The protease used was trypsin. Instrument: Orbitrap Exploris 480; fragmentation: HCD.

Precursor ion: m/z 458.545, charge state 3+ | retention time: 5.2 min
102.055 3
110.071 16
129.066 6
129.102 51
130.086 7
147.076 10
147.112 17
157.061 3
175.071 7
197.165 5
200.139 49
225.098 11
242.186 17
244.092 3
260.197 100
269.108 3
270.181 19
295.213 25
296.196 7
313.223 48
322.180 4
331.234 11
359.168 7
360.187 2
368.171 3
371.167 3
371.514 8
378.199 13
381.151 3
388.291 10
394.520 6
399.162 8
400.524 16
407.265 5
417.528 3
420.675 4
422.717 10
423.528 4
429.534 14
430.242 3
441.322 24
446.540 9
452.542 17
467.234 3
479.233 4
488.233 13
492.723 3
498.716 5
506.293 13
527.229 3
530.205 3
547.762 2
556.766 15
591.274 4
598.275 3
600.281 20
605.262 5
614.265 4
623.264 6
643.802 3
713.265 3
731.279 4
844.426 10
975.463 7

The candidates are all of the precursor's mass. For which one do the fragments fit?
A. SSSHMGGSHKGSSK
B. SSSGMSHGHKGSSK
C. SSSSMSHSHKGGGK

Answer: A, SSSHMGGSHKGSSK. How many b and y ions does each candidate match? 18 for A, 12 for B and 6 for C.

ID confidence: almost certain, 99%
Annotation: 147.112 y1, 378.199 y4, 506.293 y5, 322.180 y6(2+), 844.426 y9, 422.717 y9(2+), 975.463 y10, 488.233 y10(2+), 556.766 y11(2+), 371.514 y11(3+), 600.281 y12(2+), 400.524 y12(3+), 643.802 y13(2+), 429.534 y13(3+), 175.071 b2, 399.162 b4, 530.205 b5, 731.279 b8, 498.716 b10(2+), 527.229 b11(2+), 614.265 b13(2+), 129.102 y1-H2O, 130.086 y1-NH3, 360.187 y4-H2O, 479.233 y10-H2O(2+), 547.762 y11-H2O(2+), 591.274 y12-H2O(2+), 157.061 b2-H2O, 244.092 b3-H2O, 381.151 b4-H2O, 713.265 b8-H2O, 605.262 b13-H2O(2+), 147.076 a2, 371.167 a4, 452.542 parent-H2O(3+), 110.071 H immonium